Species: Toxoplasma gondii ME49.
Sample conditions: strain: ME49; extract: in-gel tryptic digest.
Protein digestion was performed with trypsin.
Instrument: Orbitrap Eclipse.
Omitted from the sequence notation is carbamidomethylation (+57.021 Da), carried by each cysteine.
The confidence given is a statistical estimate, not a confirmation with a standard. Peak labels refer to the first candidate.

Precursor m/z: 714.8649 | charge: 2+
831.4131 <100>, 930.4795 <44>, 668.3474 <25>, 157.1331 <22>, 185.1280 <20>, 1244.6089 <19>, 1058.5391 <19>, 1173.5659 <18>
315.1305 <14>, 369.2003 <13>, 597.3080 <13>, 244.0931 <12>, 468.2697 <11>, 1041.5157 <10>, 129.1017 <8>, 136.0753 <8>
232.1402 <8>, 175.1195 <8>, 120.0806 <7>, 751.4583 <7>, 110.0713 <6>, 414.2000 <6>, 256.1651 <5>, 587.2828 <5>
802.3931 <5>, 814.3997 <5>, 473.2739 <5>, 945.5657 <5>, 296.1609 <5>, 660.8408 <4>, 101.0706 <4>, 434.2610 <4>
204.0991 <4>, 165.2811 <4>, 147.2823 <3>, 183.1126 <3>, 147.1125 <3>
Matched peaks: 101.07 (imm Q); 110.07 (imm H); 136.08 (imm Y); 157.13 (a2); 175.12 (y1); 185.13 (b2); 232.14 (y2); 244.09 (int DQ); 256.17 (b3); 315.13 (int ADQ); 369.20 (y3); 414.20 (int ADQV); 468.27 (y4); 587.28 (y10^2); 597.31 (y5); 668.35 (y6); 814.40 (b8-H2O); 831.41 (y7); 930.48 (y8); 1041.52 (y9-NH3); 1058.54 (y9); 1173.57 (y10); 1244.61 (y11)
Sequence: ALADQVYAEVHGR
Confidence: 99%
PTMs: none
Molecular formula: C62H97N19O20
Monoisotopic mass: 1427.7157 Da
Precursor error: -0.3 ppm
Matched intensity: 85%
Cleavages seen: 11 of 12
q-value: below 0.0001
Protein match: DEAD/DEAH box helicase domain-containing protein (TGME49_294350, A0A125YTI6)
Residues: 1415-1427
Species: Toxoplasma gondii
Neutral mass: 1427.715 Da
Residues whose order the peaks leave open: A1-L2